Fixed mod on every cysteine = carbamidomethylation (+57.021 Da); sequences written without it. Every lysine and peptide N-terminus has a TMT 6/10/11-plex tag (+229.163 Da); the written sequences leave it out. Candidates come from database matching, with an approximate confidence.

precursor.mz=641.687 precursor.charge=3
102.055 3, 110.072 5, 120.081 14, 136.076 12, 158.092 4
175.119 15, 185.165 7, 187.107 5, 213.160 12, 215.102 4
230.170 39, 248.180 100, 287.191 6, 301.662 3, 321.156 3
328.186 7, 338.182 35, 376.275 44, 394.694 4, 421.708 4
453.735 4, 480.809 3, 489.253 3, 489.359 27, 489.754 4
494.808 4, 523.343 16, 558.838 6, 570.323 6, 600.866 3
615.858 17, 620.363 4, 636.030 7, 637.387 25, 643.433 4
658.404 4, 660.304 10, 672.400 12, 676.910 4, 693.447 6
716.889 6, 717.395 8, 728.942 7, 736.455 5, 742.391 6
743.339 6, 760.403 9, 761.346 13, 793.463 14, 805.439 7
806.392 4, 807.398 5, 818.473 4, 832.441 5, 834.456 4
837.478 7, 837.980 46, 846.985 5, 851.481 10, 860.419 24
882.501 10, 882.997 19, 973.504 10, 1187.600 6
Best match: ADEN(deam)TVLVDVNFK (probable)
Monoisotopic mass: 1922.0403 Da
Explained intensity: 33%
Cleavages seen: 9 of 12
Organism: Oceanidesulfovibrio marinus
Order not fixed by the main ion series: A1-N4
Fragment assignments: {"E immonium": 102.055, "F immonium": 120.081, "cleaved tag": 230.170, "int. LVD": 328.186, "y1": 376.275, "y2": 523.343, "y3-17": 620.363, "y3": 637.387, "b4": 660.304, "y4": 736.455, "b5-18": 743.339, "b5": 761.346, "y5-17": 834.456, "y5": 851.481, "b6": 860.419, "b7": 973.504, "b9": 1187.600}

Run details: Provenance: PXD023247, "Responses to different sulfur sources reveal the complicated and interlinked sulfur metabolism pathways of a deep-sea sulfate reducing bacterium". Sample species: Oceanidesulfovibrio marinus. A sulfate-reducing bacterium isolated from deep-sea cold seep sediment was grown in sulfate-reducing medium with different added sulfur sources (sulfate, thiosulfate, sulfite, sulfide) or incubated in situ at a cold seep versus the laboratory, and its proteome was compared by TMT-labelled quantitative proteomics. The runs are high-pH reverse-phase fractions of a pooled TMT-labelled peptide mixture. The sample: run type: fraction series; strain: CS1; material: cells. Protease used: trypsin. Fragmentation by HCD; spectra measured on Q Exactive Plus.